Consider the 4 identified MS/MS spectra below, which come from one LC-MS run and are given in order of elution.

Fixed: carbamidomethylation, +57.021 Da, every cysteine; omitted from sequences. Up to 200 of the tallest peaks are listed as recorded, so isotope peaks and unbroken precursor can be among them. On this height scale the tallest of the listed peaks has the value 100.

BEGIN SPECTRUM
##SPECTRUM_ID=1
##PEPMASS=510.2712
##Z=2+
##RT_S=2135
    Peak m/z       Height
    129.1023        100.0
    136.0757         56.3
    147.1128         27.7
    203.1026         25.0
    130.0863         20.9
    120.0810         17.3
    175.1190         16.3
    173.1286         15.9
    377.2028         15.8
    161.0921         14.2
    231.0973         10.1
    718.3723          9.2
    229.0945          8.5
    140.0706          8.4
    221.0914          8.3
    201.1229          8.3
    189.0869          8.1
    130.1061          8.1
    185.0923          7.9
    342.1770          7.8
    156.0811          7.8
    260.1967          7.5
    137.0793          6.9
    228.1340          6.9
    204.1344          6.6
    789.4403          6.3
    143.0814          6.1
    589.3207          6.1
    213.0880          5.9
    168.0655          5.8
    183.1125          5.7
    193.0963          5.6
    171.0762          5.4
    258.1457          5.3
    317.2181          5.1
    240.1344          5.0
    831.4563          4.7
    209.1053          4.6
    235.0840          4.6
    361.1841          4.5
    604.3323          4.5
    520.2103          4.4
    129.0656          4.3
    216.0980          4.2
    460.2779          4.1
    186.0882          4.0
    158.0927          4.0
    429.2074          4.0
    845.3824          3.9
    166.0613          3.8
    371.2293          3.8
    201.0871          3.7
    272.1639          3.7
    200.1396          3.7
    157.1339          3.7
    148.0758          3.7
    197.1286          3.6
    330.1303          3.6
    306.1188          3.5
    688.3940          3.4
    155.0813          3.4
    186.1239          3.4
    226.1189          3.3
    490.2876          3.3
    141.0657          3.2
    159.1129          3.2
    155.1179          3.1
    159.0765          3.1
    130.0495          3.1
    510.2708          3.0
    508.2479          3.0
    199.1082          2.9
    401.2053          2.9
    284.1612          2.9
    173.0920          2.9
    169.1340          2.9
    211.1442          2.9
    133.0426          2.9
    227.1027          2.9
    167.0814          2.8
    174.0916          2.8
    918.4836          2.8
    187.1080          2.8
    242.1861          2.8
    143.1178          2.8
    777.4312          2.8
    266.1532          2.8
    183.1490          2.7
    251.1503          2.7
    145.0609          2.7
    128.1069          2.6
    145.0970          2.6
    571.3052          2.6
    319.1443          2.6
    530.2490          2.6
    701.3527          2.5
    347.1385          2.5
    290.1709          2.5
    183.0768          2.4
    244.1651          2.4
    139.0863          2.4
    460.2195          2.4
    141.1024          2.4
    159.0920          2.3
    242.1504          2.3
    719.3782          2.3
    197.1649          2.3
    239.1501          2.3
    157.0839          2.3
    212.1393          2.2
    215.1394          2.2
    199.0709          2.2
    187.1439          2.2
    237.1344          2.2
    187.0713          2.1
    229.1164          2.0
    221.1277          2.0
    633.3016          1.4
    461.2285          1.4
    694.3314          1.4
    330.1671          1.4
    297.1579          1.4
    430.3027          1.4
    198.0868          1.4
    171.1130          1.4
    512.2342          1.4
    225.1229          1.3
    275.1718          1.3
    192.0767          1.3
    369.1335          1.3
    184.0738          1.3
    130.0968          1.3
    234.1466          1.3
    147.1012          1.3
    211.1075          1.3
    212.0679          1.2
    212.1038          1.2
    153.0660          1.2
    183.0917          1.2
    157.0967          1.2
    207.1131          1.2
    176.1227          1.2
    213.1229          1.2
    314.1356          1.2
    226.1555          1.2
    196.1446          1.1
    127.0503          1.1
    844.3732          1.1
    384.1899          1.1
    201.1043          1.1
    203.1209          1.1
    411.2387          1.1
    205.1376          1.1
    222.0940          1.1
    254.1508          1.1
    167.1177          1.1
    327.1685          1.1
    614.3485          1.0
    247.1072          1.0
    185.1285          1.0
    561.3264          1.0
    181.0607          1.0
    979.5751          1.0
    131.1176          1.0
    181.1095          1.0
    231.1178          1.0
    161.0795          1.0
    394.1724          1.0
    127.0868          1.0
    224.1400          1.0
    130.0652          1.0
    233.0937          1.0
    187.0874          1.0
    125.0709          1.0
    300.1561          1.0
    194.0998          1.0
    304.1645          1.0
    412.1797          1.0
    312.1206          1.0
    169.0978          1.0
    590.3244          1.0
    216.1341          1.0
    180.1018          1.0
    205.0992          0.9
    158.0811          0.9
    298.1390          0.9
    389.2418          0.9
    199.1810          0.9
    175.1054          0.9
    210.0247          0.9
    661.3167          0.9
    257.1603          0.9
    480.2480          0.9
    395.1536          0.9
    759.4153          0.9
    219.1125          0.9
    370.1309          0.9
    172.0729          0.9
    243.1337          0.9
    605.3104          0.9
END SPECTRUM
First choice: TSLNNISE[Methyl]K - 90%
Share of listed intensity explained: 28% | Residues whose order the peaks leave open: none
Interpreted peaks: 129.1023 y1-H2O, 130.0863 y1-NH3, 147.1128 y1, 161.0921 a2, 171.0762 b2-H2O, 189.0869 b2, 237.1344 y4-NH3(2+), 272.1639 y2-H2O, 284.1612 b3-H2O, 290.1709 y2, 377.2028 y3, 490.2876 y4, 510.2708 precursor(2+), 604.3323 y5, 701.3527 y6-NH3, 718.3723 y6, 719.3782 y6 M+1, 831.4563 y7, 918.4836 y8

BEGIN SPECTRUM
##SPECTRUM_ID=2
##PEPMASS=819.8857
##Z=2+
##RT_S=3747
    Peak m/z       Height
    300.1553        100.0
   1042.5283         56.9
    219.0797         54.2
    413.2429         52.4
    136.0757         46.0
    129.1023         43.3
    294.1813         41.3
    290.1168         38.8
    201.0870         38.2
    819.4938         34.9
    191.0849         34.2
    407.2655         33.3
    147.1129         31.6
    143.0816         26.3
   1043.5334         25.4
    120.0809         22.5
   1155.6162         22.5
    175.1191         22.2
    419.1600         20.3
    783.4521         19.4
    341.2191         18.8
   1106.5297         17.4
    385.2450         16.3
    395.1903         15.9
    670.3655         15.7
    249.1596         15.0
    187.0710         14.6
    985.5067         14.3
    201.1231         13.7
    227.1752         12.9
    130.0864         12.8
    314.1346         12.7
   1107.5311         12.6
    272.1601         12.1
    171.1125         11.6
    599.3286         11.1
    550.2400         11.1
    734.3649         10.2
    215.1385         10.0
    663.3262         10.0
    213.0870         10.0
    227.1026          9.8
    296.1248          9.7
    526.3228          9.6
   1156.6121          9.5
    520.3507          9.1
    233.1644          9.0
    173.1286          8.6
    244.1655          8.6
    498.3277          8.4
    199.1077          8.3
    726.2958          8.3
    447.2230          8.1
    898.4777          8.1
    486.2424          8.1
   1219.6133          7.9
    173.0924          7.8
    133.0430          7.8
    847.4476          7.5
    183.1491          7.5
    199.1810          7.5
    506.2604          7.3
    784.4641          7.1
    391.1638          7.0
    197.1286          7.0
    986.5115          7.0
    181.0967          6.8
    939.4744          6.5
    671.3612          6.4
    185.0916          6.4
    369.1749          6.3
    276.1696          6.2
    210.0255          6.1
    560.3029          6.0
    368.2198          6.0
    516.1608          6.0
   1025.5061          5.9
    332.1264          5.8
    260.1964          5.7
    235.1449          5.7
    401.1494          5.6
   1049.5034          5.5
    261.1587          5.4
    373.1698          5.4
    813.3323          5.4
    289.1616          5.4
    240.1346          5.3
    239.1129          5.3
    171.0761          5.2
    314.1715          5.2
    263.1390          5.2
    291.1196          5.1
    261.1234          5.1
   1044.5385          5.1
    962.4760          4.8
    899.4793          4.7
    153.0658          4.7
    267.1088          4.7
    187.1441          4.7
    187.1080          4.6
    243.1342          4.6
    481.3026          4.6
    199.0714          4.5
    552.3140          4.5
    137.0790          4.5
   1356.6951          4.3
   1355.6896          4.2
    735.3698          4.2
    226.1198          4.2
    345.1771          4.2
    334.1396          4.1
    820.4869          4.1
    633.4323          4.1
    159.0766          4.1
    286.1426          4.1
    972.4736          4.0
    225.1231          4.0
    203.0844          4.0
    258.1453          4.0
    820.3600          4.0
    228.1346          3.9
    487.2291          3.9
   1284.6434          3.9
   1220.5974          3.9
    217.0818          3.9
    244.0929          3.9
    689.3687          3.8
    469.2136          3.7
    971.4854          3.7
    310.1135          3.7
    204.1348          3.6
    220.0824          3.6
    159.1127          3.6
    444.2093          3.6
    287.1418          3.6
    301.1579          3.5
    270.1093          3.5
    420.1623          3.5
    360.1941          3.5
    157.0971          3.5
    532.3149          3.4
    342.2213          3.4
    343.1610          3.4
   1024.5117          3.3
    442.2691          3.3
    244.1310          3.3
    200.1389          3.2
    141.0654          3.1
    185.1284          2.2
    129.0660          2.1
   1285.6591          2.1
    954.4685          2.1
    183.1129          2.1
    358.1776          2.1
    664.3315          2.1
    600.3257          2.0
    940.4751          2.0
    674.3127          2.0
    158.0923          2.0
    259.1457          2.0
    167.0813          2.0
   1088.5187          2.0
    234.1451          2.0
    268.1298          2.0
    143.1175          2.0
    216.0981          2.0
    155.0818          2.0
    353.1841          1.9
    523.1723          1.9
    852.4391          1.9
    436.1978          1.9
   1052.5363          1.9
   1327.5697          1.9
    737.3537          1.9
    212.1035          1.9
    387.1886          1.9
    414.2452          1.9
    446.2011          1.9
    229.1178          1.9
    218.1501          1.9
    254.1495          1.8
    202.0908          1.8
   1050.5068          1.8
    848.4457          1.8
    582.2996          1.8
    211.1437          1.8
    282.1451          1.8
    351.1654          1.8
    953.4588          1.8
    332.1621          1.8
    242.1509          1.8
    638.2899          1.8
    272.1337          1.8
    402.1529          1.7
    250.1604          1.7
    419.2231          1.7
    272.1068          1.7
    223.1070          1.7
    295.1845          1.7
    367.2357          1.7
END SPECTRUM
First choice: SMAEIGSDLALNM[Oxidation]NR isolated at M+1 - 99%
Share of listed intensity explained: 31% | Residues whose order the peaks leave open: S1-M2
Interpreted peaks: 158.0923 y1-NH3, 175.1191 y1, 191.0849 a2, 219.0797 b2, 220.0824 b2 M+1, 272.1068 b3-H2O, 272.1337 y2-NH3, 289.1616 y2, 290.1168 b3, 291.1196 b3 M+1, 391.1638 a4, 401.1494 b4-H2O, 402.1529 b4-H2O M+1, 419.1600 b4, 420.1623 b4 M+1, 436.1978 y3, 486.2424 y4-CH4SO, 550.2400 y4, 599.3286 y5-CH4SO, 663.3262 y5, 664.3315 y5 M+1, 670.3655 y6-CH4SO, 734.3649 y6, 735.3698 y6 M+1, 783.4521 y7-CH4SO, 847.4476 y7, 848.4457 y7 M+1, 898.4777 y8-CH4SO, 899.4793 y8-CH4SO M+1, 962.4760 y8, 985.5067 y9-CH4SO, 986.5115 y9-CH4SO M+1, 1042.5283 y10-CH4SO, 1043.5334 y10-CH4SO M+1, 1044.5385 y10-CH4SO M+2, 1049.5034 y9, 1050.5068 y9 M+1, 1088.5187 b11, 1106.5297 y10, 1107.5311 y10 M+1, 1155.6162 y11-CH4SO, 1156.6121 y11-CH4SO M+1, 1219.6133 y11, 1355.6896 y13-CH4SO, 1356.6951 y13-CH4SO M+1

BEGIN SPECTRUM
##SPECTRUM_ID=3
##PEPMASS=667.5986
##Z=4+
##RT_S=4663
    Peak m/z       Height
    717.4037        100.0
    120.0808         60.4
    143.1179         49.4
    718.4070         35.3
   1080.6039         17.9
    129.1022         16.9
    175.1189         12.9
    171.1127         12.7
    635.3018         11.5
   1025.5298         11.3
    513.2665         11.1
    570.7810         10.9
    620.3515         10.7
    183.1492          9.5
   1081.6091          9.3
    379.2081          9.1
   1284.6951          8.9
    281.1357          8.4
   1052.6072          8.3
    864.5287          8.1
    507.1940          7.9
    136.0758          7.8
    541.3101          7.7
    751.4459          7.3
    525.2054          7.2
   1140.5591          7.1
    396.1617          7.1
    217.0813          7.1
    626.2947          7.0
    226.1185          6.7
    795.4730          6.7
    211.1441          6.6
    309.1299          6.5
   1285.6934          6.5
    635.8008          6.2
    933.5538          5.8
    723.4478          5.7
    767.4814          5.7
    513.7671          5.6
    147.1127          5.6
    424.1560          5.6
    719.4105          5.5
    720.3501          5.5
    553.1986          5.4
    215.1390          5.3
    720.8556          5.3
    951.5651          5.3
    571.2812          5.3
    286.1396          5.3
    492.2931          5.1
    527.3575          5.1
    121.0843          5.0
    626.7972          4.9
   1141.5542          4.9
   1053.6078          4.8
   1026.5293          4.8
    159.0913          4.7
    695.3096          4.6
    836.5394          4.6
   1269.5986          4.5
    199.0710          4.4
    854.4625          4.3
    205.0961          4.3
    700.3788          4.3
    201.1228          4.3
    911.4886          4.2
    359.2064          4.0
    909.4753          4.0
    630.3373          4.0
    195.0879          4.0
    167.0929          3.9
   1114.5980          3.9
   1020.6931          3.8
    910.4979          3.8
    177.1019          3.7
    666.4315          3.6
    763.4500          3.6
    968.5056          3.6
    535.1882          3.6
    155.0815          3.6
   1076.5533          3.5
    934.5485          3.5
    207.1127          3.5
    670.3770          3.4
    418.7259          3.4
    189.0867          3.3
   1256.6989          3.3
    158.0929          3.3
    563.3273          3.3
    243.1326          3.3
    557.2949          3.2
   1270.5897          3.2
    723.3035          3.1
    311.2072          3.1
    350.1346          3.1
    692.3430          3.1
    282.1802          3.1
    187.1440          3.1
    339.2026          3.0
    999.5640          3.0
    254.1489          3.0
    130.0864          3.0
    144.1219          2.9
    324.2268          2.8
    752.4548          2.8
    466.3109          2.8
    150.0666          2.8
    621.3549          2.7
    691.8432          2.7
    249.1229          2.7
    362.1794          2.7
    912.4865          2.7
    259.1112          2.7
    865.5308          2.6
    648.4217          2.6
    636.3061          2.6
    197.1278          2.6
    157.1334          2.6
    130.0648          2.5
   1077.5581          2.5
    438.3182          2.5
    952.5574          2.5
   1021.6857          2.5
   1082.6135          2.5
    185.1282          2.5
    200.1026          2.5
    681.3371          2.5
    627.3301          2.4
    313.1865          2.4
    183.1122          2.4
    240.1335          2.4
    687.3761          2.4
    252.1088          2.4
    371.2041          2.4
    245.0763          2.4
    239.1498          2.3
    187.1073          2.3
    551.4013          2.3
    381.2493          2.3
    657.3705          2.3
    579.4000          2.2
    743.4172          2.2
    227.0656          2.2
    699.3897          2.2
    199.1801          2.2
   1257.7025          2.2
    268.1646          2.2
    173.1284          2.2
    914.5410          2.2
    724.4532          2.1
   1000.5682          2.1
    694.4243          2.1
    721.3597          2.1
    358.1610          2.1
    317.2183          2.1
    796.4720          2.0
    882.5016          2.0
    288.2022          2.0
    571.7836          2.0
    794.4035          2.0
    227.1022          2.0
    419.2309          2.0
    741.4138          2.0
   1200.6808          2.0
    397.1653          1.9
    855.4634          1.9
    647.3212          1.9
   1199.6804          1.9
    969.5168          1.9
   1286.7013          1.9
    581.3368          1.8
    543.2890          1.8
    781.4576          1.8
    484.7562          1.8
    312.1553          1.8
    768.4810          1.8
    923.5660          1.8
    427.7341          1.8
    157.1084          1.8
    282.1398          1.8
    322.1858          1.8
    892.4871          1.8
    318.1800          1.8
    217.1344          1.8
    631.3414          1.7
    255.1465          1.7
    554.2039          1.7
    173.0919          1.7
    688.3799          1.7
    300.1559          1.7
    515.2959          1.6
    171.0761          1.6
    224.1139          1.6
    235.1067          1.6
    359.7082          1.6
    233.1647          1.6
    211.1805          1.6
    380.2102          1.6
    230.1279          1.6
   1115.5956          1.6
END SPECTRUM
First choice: GIDVRPILSEFGIEDGGGHPGAIGFR isolated at M+1 - 99%
Share of listed intensity explained: 70% | Residues whose order the peaks leave open: G1-I2, V4-R5, P6-I7
Interpreted peaks: 120.0808 immonium F, 121.0843 immonium F M+1, 143.1179 a2, 144.1219 a2 M+1, 155.0815 int. PG, 157.1084 y1-H2O, 157.1334 int. AI-CO, 158.0929 y1-NH3, 167.0929 int. GH-CO, 171.1127 b2, 173.1284 int. LS-CO, 175.1189 y1, 177.1019 int. FG-CO, 183.1122 int. LS-H2O, 183.1492 int. PI-CO, 185.1282 int. AI, 189.0867 int. SE-CO, 195.0879 int. GH, 199.0710 int. SE-H2O, 201.1228 int. LS, 205.0961 int. FG, 211.1441 int. PI, 215.1390 int. IE-CO, 217.0813 int. SE, 226.1185 int. PGA, 227.0656 int. ED-H2O, 243.1326 int. IE, 245.0763 int. ED, 252.1088 int. GGH, 286.1396 b3, 300.1559 int. GIE, 309.1299 int. GGGH, 318.1800 int. FGI, 322.1858 y2, 324.2268 int. PIL, 339.2026 int. PGAI, 358.1610 int. IED, 359.2064 y7(2+), 359.7082 y7(2+) M+1, 362.1794 y3-NH3, 371.2041 int. DVR, 379.2081 y3, 380.2102 y3 M+1, 427.7341 y8(2+), 466.3109 int. VRPI, 484.7562 y10(2+), 492.2931 y4, 513.2665 y11(2+), 513.7671 y11(2+) M+1, 541.3101 b5, 543.2890 int. PGAIGF, 563.3273 y5, 570.7810 y12(2+), 571.2812 y12(2+) M+1, 571.7836 y12(2+) M+2, 620.3515 y6, 621.3549 y6 M+1, 626.2947 y13-H2O(2+), 626.7972 y13-H2O(2+) M+1, 635.3018 y13(2+), 635.8008 y13(2+) M+1, 636.3061 y13(2+) M+2, 691.8432 y14(2+), 692.3430 y14(2+) M+1, 699.3897 b13(2+), 700.3788 y7-NH3, 717.4037 y7, 718.4070 y7 M+1, 719.4105 y7 M+2, 720.3501 y15(2+), 720.8556 y15(2+) M+1, 721.3597 y15(2+) M+2, 723.4478 a7, 724.4532 a7 M+1, 751.4459 b7, 752.4548 b7 M+1, 836.5394 a8, 854.4625 y8, 855.4634 y8 M+1, 864.5287 b8, 865.5308 b8 M+1, 911.4886 y9, 912.4865 y9 M+1, 923.5660 a9, 933.5538 b9-H2O, 951.5651 b9, 968.5056 y10, 969.5168 y10 M+1, 1025.5298 y11, 1026.5293 y11 M+1, 1052.6072 a10, 1053.6078 a10 M+1, 1080.6039 b10, 1081.6091 b10 M+1, 1082.6135 b10 M+2, 1140.5591 y12, 1141.5542 y12 M+1, 1256.6989 a12, 1257.7025 a12 M+1, 1269.5986 y13, 1284.6951 b12, 1285.6934 b12 M+1, 1286.7013 b12 M+2

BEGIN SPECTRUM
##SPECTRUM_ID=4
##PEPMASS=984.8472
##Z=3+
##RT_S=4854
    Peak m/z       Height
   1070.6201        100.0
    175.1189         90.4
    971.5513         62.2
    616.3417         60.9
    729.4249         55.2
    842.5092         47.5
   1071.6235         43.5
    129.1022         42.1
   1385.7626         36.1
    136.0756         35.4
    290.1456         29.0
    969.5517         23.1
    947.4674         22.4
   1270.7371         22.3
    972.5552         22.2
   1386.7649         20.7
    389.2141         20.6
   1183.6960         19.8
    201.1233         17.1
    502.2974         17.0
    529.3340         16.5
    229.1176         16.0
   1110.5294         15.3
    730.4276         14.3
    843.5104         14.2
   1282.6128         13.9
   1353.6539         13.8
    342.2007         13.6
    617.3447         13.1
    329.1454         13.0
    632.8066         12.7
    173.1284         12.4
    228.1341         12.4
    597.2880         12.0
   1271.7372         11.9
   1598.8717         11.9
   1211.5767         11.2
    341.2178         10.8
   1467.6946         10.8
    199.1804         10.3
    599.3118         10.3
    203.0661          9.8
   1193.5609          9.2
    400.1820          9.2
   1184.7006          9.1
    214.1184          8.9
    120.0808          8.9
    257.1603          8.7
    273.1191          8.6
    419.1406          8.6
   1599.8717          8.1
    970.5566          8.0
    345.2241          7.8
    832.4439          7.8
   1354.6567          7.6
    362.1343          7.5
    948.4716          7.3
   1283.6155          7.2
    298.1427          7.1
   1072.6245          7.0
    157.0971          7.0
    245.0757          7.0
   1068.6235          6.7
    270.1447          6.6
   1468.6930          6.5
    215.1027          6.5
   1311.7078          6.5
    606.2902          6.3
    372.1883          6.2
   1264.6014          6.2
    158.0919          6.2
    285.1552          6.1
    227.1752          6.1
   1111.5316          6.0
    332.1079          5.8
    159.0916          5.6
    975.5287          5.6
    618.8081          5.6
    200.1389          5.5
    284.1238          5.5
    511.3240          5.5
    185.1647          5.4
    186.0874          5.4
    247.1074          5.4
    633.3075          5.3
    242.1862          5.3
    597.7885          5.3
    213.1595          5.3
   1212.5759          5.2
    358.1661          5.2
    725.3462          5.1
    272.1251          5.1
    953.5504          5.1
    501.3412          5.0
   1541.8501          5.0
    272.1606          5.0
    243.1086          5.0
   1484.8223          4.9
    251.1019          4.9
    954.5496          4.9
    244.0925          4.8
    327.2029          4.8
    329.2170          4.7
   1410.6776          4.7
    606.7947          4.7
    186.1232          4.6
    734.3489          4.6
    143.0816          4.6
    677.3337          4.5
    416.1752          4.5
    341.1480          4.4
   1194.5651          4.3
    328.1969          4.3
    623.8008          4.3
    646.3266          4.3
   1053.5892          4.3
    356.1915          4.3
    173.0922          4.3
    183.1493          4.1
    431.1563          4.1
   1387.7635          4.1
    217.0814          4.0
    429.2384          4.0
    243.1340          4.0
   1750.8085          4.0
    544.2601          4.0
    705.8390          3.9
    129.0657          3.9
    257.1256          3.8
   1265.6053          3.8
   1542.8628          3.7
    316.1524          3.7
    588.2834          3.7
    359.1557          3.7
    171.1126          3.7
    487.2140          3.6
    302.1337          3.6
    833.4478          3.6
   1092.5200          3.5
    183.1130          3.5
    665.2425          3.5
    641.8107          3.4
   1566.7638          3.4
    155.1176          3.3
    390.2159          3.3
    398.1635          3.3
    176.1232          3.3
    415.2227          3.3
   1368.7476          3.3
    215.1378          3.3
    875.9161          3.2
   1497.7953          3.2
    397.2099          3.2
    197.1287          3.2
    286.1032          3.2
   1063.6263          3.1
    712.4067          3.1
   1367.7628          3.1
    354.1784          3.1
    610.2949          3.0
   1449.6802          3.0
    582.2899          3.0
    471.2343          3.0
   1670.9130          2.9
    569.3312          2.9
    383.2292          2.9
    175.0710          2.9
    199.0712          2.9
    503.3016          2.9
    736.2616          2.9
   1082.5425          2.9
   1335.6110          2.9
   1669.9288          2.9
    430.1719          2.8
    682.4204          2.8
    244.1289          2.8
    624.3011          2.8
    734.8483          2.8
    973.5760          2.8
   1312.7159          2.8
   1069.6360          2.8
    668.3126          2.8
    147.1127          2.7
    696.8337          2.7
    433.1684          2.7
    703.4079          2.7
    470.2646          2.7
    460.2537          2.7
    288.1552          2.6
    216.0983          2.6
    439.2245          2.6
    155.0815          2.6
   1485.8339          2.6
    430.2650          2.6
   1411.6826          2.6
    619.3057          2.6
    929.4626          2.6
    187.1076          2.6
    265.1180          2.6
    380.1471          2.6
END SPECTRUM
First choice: KLSTVSSEDYTAAGGVDSIVEILNLVDR isolated at M+1 - 99%
Share of listed intensity explained: 83% | Residues whose order the peaks leave open: K1-L2, S6-E8
Interpreted peaks: 129.0657 int. AG, 129.1022 int. GV-CO, 136.0756 immonium Y, 143.0816 int. AA, 155.0815 int. TA-H2O, 157.0971 int. GV, 158.0919 y1-NH3, 173.0922 int. TA, 173.1284 int. LS-CO, 175.0710 int. SS, 175.1189 y1, 176.1232 y1 M+1, 183.1130 int. LS-H2O, 185.1647 int. IV-CO, 186.0874 int. AGG, 187.1076 int. VS, 199.0712 int. SE-H2O, 199.1804 int. IL-CO, 200.1389 int. LN-CO, 201.1233 int. LS, 203.0661 int. DS, 213.1595 int. IV, 214.1184 int. GGV, 215.1027 int. VD, 215.1378 int. EI-CO, 217.0814 int. SE, 227.1752 int. IL, 228.1341 int. LN, 229.1176 int. VE, 242.1862 b2, 243.1340 int. EI, 244.1289 int. TAA, 245.0757 int. ED, 247.1074 int. YT-H2O, 257.1256 int. AAGG, 265.1180 int. YT, 270.1447 int. STV-H2O, 272.1251 int. GVD, 273.1191 y2-NH3, 284.1238 int. VDS-H2O, 285.1552 int. AGGV, 288.1552 int. STV, 290.1456 y2, 302.1337 int. VDS, 316.1524 int. DSI, 327.2029 int. NLV, 329.1454 int. GGVD, 329.2170 b3, 332.1079 int. SED, 341.2178 int. ILN, 342.2007 int. IVE, 359.1557 int. GVDS, 362.1343 int. DYT-H2O, 372.1883 y3-NH3, 380.1471 int. DYT, 389.2141 y3, 390.2159 y3 M+1, 419.1406 int. SSED, 430.2650 b4, 501.3412 a5, 502.2974 y4, 503.3016 y4 M+1, 511.3240 b5-H2O, 529.3340 b5, 597.2880 b11-H2O(2+), 597.7885 b11-H2O(2+) M+1, 599.3118 y5-NH3, 606.2902 b11(2+), 606.7947 b11(2+) M+1, 616.3417 y5, 617.3447 y5 M+1, 632.8066 b12-H2O(2+), 633.3075 b12-H2O(2+) M+1, 641.8107 b12(2+), 677.3337 b13(2+), 696.8337 b14-H2O(2+), 705.8390 b14(2+), 725.3462 b15-H2O(2+), 729.4249 y6, 730.4276 y6 M+1, 734.3489 b15(2+), 734.8483 b15(2+) M+1, 832.4439 b8, 833.4478 b8 M+1, 842.5092 y7, 843.5104 y7 M+1, 875.9161 b18-H2O(2+), 929.4626 b9-H2O, 947.4674 b9, 948.4716 b9 M+1, 971.5513 y8, 972.5552 y8 M+1, 1053.5892 y9-NH3, 1070.6201 y9, 1071.6235 y9 M+1, 1072.6245 y9 M+2, 1082.5425 a10, 1092.5200 b10-H2O, 1110.5294 b10, 1111.5316 b10 M+1, 1183.6960 y10, 1184.7006 y10 M+1, 1193.5609 b11-H2O, 1194.5651 b11-H2O M+1, 1211.5767 b11, 1212.5759 b11 M+1, 1264.6014 b12-H2O, 1265.6053 b12-H2O M+1, 1270.7371 y11, 1271.7372 y11 M+1, 1282.6128 b12, 1283.6155 b12 M+1, 1353.6539 b13, 1354.6567 b13 M+1, 1367.7628 y12-H2O, 1368.7476 y12-NH3, 1385.7626 y12, 1386.7649 y12 M+1, 1387.7635 y12 M+2, 1410.6776 b14, 1411.6826 b14 M+1, 1449.6802 b15-H2O, 1467.6946 b15, 1468.6930 b15 M+1, 1484.8223 y13, 1485.8339 y13 M+1, 1541.8501 y14, 1542.8628 y14 M+1, 1566.7638 b16, 1598.8717 y15, 1599.8717 y15 M+1, 1750.8085 b18-H2O

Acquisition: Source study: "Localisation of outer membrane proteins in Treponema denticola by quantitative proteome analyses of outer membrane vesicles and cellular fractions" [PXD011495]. The sample was prepared from Treponema denticola ATCC 35405. Enzyme used for proteolysis: trypsin. The data come from Q Exactive.